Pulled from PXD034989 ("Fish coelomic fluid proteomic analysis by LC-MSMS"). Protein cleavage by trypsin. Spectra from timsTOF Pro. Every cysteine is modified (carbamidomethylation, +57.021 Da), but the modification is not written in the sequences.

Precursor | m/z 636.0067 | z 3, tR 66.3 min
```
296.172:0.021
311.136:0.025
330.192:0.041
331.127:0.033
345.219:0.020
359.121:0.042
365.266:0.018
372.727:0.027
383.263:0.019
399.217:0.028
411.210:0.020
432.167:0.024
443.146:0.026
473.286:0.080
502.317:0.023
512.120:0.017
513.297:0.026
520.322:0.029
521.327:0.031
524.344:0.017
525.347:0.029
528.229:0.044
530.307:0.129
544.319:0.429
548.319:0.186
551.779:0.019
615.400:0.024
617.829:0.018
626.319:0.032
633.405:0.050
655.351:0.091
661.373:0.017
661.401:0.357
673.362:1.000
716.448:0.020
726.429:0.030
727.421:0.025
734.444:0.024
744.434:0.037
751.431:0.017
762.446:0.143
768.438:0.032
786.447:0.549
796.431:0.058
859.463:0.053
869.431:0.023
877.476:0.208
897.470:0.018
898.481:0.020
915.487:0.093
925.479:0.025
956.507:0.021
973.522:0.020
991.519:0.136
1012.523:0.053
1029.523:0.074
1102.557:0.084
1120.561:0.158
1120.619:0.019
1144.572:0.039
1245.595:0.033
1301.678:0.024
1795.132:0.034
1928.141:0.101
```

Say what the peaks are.
| m/z | ion |
|---|---|
| 345.22 | y3 |
| 473.29 | y4 |
| 544.32 | y5 |
| 673.36 | y6 |
| 786.45 | y7 |
| 915.49 | y8 |
| 1029.52 | y9 |
| 1144.57 | y10 |
| 1245.60 | y11 |
| 548.32 | b5 |
| 661.40 | b6 |
| 762.45 | b7 |
| 877.48 | b8 |
| 991.52 | b9 |
| 1120.56 | b10 |
| 655.35 | y6-H2O |
| 768.44 | y7-H2O |
| 897.47 | y8-H2O |
| 330.19 | b3-H2O |
| 530.31 | b5-H2O |
| 744.43 | b7-H2O |
| 372.73 | b7-H2O++ |
| 859.46 | b8-H2O |
| 973.52 | b9-H2O |
| 1102.56 | b10-H2O |
| 551.78 | b10-H2O++ |
| 520.32 | a5 |
| 633.41 | a6 |
| 331.13 | internal-TDN |
| 359.12 | internal-DNE |
| 524.34 | internal-PLSLI |
| 898.48 | y8-H2O isotope |

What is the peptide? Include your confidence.
HPLSLITDNELEAQVAR
How sure: 0.99

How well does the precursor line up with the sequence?
The calculated value is m/z 636.0058, and the resulting error is +1.4 ppm.